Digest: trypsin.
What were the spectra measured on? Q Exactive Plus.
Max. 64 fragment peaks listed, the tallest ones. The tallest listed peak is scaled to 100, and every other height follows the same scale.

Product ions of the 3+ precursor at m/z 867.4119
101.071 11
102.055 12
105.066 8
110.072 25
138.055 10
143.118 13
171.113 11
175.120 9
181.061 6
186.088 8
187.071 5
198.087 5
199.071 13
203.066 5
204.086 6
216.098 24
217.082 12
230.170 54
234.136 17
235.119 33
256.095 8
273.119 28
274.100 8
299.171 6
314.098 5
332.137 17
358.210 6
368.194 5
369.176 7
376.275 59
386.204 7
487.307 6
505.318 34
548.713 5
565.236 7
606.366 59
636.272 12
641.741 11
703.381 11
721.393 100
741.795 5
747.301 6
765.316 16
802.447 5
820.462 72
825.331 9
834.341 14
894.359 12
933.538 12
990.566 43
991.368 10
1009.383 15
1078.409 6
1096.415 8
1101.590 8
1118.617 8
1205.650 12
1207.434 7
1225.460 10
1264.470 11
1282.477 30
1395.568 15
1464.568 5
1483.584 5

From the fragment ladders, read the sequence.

From precursor m/z 867.4119 and charge 3+, the neutral mass comes to 2599.214 Da.

y series (read from the C-terminus; start 19.018, water plus a proton):
y1 376.275: +357.257 = K(+229.16)
y2 505.318: +129.043 = E
y3 606.366: +101.048 = T
y4 721.393: +115.027 = D
y5 820.462: +99.069 = V
y6 933.538: +113.076 = L/I
y7 990.566: +57.028 = G
y8 1118.617: +128.051 = Q
y9 1205.650: +87.033 = S
Whole peptide (MH+) minus the last y ion: 1394.57 = an unresolved gap

b-ion ladder, read starting at the N-terminus, from a single proton (1.007):
b2 235.119: +234.112 = a gap consistent with A + Y, or F + S, or H + P
b 565.236: +330.117 = an unresolved gap
b 636.272: +71.036 = A
b 765.316: +129.044 = E
b 894.359: +129.043 = E
b 1009.383: +115.024 = D
b 1096.415: +87.032 = S
b 1225.460: +129.045 = E
b 1282.477: +57.017 = G
b 1395.568: +113.091 = L/I

These steps get as far as [234.112][330.117]AEEDSEGLSQGLVDTEK[TMT6plex], leaving the gaps open. Leu and Ile weigh the same, so both are written L.

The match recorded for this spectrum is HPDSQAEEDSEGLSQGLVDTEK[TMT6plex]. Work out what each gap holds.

Gap 234.112 -> HP (234.112)
Gap 330.117 -> DSQ (330.118)
Whole peptide: calculated 2599.209 Da, measured 2599.214.

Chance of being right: 99%
Peaks accounted for:
| m/z | ion |
|---|---|
| 721.393 | y4 |
| 820.462 | y5 |
| 376.275 | y1 |
| 606.366 | y3 |
| 230.170 | intact tag |
| 990.566 | y7 |
| 505.318 | y2 |
| 235.119 | b2 |
| 1282.477 | b12 |
| 273.119 | internal SQG |
| 110.072 | imm H |
| 216.098 | internal SQ |
| 332.137 | b3-H2O |
| 765.316 | b7 |
| 1009.383 | b9 |
| 1395.568 | b13 |
| 834.341 | b16²⁺ |
| 143.118 | internal GL-CO |
| 199.071 | internal SE-H2O |
| 894.359 | b8 |
| 1205.650 | y9 |
| 102.055 | imm E |
| 933.538 | y6 |
| 636.272 | b6 |
| 217.082 | internal SE |
| 101.071 | imm Q |
| 171.113 | internal GL |
| 703.381 | y4-H2O |
| 1264.470 | b12-H2O |
| 641.741 | b12²⁺ |
| 991.368 | b9-H2O |
| 1225.460 | b11 |
| 825.331 | b16-H2O²⁺ |
| 1118.617 | y8 |
| 186.088 | internal QG |
| 1096.415 | b10 |
| 1101.590 | y8-NH3 |
| 565.236 | b5 |
| 386.204 | internal GLSQ |
| 1078.409 | b10-H2O |
| 487.307 | y2-H2O |
| 299.171 | internal QGL |
| 747.301 | b7-H2O |
| 548.713 | b10²⁺ |
| 203.066 | internal DS |
| 187.071 | internal EG |
| 802.447 | y5-H2O |
| 741.795 | b14²⁺ |
| 198.087 | internal SQ-H2O |